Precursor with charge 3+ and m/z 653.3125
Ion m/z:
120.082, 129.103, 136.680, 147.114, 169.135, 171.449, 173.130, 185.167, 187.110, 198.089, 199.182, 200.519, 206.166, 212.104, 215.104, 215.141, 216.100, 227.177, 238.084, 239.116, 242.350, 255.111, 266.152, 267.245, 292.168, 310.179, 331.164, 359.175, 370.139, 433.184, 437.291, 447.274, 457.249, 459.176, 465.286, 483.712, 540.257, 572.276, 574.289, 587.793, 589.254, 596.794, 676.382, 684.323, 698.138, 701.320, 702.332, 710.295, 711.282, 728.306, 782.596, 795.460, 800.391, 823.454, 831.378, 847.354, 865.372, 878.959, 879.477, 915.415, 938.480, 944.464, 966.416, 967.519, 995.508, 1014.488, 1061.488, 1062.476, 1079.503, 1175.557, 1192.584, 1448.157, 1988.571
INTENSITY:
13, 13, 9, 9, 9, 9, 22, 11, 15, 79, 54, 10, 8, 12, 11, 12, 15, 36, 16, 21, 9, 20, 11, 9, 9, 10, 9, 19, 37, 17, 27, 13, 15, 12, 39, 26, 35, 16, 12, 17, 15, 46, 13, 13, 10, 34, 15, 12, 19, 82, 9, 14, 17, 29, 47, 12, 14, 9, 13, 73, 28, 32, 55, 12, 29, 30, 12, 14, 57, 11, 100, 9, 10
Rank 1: SKDEEIELVDVEDFYK
Probability correct: 0.99
Elemental formula: C87H132N18O33; Calculated mass: 1956.9204 Da; Precursor mass error: -2.4 ppm; Share of listed intensity explained: 23%; Cleavages seen: 12 of 15; Protein's organism: Trichoplusia ni; Order taken from the database: S1-D3
Matched peaks: y1 (147.114); y2 (310.179); y3 (457.249); y4 (572.276); y5 (701.320); y6 (800.391); y7 (915.415); y8 (1014.488); b3 (331.164); b5 (589.254); b6 (702.332); b7 (831.378); b8 (944.464); y1-18 (129.103); y2-18 (292.168); b6-18 (684.323); DVED internal (459.176); F immonium (120.082)

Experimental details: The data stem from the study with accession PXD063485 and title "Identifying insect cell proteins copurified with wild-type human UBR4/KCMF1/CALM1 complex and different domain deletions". This one is from Trichoplusia ni. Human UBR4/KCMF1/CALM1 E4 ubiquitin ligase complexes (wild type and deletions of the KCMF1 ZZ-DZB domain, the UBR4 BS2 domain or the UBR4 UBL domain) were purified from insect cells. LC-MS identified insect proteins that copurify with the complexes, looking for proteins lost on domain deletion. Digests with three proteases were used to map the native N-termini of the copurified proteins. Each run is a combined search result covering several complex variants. Experimental condition: strain: High Five cells; material: purified recombinant human UBR4/KCMF1/CALM1 complex with copurified insect proteins; extract: HisTrap affinity and size-exclusion purification. Cleavage enzyme: trypsin. Note that the data were acquired on Orbitrap Exploris 480 with HCD fragmentation.